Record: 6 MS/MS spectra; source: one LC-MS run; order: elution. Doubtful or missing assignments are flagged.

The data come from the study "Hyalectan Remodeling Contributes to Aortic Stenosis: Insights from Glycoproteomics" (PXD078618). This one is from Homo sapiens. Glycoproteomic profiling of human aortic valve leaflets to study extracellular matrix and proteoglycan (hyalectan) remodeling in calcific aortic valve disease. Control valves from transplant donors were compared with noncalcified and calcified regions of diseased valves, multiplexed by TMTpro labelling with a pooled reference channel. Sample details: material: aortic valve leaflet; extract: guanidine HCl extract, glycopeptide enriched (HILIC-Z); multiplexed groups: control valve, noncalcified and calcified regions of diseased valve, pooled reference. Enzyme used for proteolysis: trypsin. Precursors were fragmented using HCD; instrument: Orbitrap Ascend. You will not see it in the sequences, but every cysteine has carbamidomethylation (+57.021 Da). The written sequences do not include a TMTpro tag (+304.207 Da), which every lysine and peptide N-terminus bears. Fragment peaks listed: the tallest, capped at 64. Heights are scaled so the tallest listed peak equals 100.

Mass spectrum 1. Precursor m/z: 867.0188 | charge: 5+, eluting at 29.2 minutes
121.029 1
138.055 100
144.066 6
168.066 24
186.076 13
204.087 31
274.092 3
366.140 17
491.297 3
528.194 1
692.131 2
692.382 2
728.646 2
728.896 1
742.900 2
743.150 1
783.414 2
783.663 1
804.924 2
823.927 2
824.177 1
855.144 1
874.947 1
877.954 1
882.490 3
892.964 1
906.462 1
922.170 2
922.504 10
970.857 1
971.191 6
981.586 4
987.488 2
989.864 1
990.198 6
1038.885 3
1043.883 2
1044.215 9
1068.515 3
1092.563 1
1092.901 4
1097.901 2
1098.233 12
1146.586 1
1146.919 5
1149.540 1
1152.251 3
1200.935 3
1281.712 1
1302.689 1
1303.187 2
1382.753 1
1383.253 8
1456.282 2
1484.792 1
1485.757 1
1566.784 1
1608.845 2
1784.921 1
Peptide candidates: unidentified
Observed mass: 4330.058 Da

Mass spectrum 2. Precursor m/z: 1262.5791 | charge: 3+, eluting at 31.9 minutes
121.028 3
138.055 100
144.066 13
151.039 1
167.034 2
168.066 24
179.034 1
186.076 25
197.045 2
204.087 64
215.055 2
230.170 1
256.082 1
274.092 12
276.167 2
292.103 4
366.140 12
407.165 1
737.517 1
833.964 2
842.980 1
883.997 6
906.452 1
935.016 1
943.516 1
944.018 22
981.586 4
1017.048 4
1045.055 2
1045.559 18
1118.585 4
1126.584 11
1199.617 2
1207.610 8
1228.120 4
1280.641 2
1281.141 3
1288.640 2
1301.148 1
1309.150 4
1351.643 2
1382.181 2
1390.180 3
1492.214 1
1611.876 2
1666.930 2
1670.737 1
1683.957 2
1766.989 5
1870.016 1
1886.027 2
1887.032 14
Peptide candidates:
- KEDALN[Glycan:HexNAc5Hex4Fuc1NeuAc1]ETR via the M+1 peak (confidence 90%)
Calculated monoisotopic mass: 3783.7063 Da
Intensity explained: 84%
Observed mass: 3784.715 Da (M+1 peak)
Peak identities: y2 = 276.167, b1 = 737.517, b3 = 981.586, HexNAc fragment = 138.055, HexNAc fragment = 144.066, HexNAc-2H2O = 168.066, HexNAc-H2O = 186.076, HexNAc = 204.087, NeuAc-H2O = 274.092, NeuAc = 292.103, HexHexNAc = 366.140, Y1++ = 944.018, Y1+Fuc++ = 1017.048, Y2++ = 1045.559, Y2+Fuc++ = 1118.585, Y3++ = 1126.584, Y4++ = 1207.610, Y5++ = 1288.640, Y0 = 1683.957, Y1 = 1887.032

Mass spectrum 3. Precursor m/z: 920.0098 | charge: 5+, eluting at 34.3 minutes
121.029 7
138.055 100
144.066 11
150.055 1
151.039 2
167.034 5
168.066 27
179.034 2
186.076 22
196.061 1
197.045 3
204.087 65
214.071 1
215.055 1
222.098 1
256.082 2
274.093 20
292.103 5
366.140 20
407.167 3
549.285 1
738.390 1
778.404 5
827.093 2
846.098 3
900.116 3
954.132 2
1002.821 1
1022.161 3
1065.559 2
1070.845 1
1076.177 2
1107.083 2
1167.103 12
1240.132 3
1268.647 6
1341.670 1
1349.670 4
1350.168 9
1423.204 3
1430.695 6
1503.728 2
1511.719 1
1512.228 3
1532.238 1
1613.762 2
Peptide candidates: unknown
Observed mass: 4595.013 Da

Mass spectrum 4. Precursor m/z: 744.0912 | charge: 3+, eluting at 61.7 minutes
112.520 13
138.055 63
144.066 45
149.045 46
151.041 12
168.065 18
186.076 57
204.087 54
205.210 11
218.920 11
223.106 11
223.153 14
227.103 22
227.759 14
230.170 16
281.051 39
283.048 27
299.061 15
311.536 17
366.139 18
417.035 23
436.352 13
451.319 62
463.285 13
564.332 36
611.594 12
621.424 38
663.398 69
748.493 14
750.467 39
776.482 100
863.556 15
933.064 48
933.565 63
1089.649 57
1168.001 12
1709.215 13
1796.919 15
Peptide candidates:
- SATVIPEIEGIK, carrying O-linked sugar of composition HexNAc1Hex1 (+365.132 Da) at an undetermined site (confidence 90%)
Observed mass: 2229.252 Da
Peak identities: y1 = 451.319, y3 = 621.424, y4 = 750.467, y5 = 863.556, y7 = 1089.649, b2 = 463.285, b3 = 564.332, b4 = 663.398, b5 = 776.482, a5 = 748.493, HexNAc fragment = 138.055, HexNAc fragment = 144.066, HexNAc-2H2O = 168.065, HexNAc-H2O = 186.076, HexNAc = 204.087, HexHexNAc = 366.139, Y0++ = 933.064, internal PE = 227.103, Y0++ M+1 = 933.565

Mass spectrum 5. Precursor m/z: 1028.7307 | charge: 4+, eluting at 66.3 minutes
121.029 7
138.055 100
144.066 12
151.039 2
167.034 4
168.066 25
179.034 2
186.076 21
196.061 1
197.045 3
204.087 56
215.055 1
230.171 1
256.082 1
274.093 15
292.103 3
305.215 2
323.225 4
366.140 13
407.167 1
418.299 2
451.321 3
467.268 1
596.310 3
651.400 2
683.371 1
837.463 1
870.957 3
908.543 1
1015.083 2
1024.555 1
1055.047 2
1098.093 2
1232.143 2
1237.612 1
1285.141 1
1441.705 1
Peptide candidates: none found
Observed mass: 4110.894 Da

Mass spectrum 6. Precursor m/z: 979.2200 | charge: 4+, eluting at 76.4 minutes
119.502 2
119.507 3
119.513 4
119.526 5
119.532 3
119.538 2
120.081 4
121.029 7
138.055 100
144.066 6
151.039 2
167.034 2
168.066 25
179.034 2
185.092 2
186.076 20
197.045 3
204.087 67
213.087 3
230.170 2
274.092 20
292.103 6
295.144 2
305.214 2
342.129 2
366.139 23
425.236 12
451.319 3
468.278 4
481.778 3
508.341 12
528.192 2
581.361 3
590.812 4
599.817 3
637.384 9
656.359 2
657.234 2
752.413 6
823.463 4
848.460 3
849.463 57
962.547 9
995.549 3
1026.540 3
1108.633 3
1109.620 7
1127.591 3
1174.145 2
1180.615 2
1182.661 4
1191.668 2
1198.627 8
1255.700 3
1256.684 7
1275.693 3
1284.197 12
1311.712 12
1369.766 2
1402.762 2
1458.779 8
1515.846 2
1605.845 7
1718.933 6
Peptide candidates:
- YLGN[Glycan:HexNAc3Hex4NeuAc1]ATAIFFLPDEGK via the M+1 peak (confidence 90%)
Calculated monoisotopic mass: 3911.8471 Da
Intensity explained: 80%
Observed mass: 3912.851 Da (M+1 peak)
Peak identities: y1 = 451.319, y2 = 508.341, y3 = 637.384, y5 = 849.463, y5++ = 425.236, y6 = 962.547, y6++ = 481.778, y7 = 1109.620, y8 = 1256.684, y9 = 1369.766, b1 = 468.278, b2 = 581.361, b5 = 823.463, b7 = 995.549, b8 = 1108.633, b9 = 1255.700, b10 = 1402.762, b11 = 1515.846, HexNAc fragment = 138.055, HexNAc fragment = 144.066, HexNAc-2H2O = 168.066, HexNAc-H2O = 186.076, HexNAc = 204.087, NeuAc-H2O = 274.092, NeuAc = 292.103, HexHexNAc = 366.139, Hex2HexNAc = 528.192, HexHexNAcNeuAc = 657.234, Y0++ = 1182.661, Y1++ = 1284.197, internal PD-CO = 185.092, internal PD = 213.087, internal FF = 295.144, internal PDE = 342.129, F immonium = 120.081, whole tag = 305.214